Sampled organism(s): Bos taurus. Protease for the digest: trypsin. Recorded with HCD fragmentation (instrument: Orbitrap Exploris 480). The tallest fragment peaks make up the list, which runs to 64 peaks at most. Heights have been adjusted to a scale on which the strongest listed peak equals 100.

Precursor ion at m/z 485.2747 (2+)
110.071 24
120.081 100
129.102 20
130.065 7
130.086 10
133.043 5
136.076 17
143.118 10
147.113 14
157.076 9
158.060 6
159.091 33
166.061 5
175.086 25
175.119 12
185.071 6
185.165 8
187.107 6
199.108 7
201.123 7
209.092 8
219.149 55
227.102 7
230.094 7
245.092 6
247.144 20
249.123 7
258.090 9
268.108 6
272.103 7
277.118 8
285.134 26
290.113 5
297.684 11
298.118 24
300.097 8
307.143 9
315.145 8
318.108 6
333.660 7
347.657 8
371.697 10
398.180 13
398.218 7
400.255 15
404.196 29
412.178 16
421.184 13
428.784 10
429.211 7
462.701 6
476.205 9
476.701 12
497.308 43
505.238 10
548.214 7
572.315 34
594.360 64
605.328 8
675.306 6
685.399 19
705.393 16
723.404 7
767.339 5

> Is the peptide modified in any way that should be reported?
No.

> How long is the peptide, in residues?
Residue count: 9.

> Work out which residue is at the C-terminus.
K (lysine).

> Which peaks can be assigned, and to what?
- y1, 147.113
- y4, 400.255
- y5, 497.308
- y6, 594.360
- y6 2+, 297.684
- y7, 723.404
- b2, 247.144
- y1-H2O, 129.102
- y1-NH3, 130.086
- y7-H2O, 705.393
- a2, 219.149
- imm. F, 120.081

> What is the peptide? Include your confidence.
VFEPPPGVK
Confidence: 0.99
Alternative assignments: none

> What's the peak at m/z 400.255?
m/z 400.255 is due to y4, that is, the last 4 residues (PGVK), charge 1+.

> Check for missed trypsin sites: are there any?
Count: 0.

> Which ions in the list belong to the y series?
y1, y4, y5, y6 and y7.

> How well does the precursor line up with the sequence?
Calc. m/z 485.2738, error +1.8 ppm.